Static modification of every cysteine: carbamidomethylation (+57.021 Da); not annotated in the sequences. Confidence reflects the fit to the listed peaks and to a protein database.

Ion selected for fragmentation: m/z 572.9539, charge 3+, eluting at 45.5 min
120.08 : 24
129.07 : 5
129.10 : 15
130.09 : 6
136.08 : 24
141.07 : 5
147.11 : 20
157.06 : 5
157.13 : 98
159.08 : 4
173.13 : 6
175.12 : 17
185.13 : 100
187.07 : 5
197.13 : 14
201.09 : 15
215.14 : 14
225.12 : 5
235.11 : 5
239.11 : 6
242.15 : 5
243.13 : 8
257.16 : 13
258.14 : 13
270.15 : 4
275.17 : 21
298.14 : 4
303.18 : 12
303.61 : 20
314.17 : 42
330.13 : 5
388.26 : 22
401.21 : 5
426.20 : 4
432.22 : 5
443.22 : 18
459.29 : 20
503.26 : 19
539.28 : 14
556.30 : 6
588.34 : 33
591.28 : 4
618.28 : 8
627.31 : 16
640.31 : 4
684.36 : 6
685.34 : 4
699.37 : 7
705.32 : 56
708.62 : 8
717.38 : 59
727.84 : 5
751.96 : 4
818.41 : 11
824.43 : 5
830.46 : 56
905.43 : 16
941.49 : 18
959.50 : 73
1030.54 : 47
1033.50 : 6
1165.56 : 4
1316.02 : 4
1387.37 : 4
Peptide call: [Acetyl]-EKARCAELEEALQK 0.85
Molecular formula: C71H121N21O26S; Mass error: -6.6 ppm; Matched intensity: 42%; Organism: Homo sapiens; Measured neutral mass: 1715.840 Da; Order not fixed by the main ion series: E1-C5
Assigned peaks: 129.10: y_1-18; 130.09: y_1-17; 147.11: y_1; 257.16: y_2-18; 258.14: y_2-17; 275.17: y_2; 314.17: int(AEL); 330.13: int(EEA); 388.26: y_3; 459.29: y_4; 588.34: y_5; 699.37: y_6-18; 717.38: y_6; 830.46: y_7; 941.49: y_8-18; 959.50: y_8; 1030.54: y_9
Likely also present: QISNLQQSISDAEQR (3+, m/z 572.96): 175.12: y_1; 242.15: b_2; 303.18: y_2; 432.22: y_3; 503.26: y_4; 618.28: y_5; 705.32: y_6; 905.43: y_8; 1033.50: y_9

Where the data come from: The sample was taken from Homo sapiens. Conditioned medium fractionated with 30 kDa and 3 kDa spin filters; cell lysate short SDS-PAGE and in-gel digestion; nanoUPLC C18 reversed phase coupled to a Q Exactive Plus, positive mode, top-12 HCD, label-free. Sample conditions: strain: primary adipose-derived stem cells; medium: StemPro E8 serum- and albumin-free medium; time: 24 h preconditioning; method: nanoUPLC C18 reversed phase, Q Exactive Plus, positive mode, label-free. The peptides come from proteins digested with trypsin. MS/MS fragmentation: HCD.